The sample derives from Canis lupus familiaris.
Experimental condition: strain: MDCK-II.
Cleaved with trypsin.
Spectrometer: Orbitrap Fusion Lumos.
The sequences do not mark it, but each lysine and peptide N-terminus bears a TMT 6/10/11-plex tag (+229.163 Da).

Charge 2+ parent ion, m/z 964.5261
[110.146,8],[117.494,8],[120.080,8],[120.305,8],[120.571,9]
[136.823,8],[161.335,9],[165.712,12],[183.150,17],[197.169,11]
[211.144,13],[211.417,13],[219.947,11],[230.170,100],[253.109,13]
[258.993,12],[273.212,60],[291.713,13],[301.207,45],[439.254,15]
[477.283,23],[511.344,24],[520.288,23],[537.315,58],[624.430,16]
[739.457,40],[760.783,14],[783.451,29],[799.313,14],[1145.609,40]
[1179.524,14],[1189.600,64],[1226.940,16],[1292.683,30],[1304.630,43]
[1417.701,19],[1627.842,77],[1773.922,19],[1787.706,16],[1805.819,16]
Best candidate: APLLDFGSDFVPPAPR (prob. 0.90)
Molecular formula: C88[13C]4H139N20[15N]O24; Error: -1.6 ppm; Matched intensity: 73%; Bond coverage: 7 of 15; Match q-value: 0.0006; Neutral mass: 1927.038 Da; Specificity: one end was not made by the enzyme; Order not fixed by the main ion series: P2-L3, F6-D9, P12-R16
Peak annotations:
immonium F 120.080
int. PL-28 183.150
int. PL 211.144
cleaved tag 230.170
a1 273.212
b1 301.207
int. PLLD 439.254
b3 511.344
y5-17 520.288
y5 537.315
b4 624.430
b5 739.457
y7 783.451
b9 1145.609
y11 1189.600
b10 1292.683
y12 1304.630
y13 1417.701
y15 1627.842